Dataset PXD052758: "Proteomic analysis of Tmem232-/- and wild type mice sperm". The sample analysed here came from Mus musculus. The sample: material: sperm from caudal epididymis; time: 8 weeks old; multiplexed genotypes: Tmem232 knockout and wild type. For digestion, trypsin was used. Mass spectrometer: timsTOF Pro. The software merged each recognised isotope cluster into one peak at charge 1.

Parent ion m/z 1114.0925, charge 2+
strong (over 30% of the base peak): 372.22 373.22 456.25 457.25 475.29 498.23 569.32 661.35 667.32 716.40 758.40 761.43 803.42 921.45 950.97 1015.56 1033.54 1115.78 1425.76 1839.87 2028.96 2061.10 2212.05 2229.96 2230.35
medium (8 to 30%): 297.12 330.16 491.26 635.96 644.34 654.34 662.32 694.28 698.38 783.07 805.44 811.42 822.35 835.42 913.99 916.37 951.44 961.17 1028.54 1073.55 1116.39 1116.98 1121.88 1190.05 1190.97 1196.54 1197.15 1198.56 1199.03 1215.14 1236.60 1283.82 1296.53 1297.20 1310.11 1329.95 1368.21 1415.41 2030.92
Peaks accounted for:
y3 372.22
b4 456.25
b5 569.32
b6-H2O 698.38
b6 716.40
b7 803.42
y9 1015.56
b9 1028.54
Hits:
1. NLLDLFSPQPSPGLNYVPQK: 90%
PTMs: none
Theoretical neutral mass: 2226.1685 Da
Precursor error: +0.9 ppm
Intensity explained: 16%
Cleavages seen: 7 of 19
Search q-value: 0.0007
Protein match: ADP-ribosylation factor-binding protein GGA2 (Gga2, Q6P5E6)
Protein positions: 408-427
Residues the ladder does not order: N1-D4, P8-Q9, P10-S11, P12-V17, P18-K20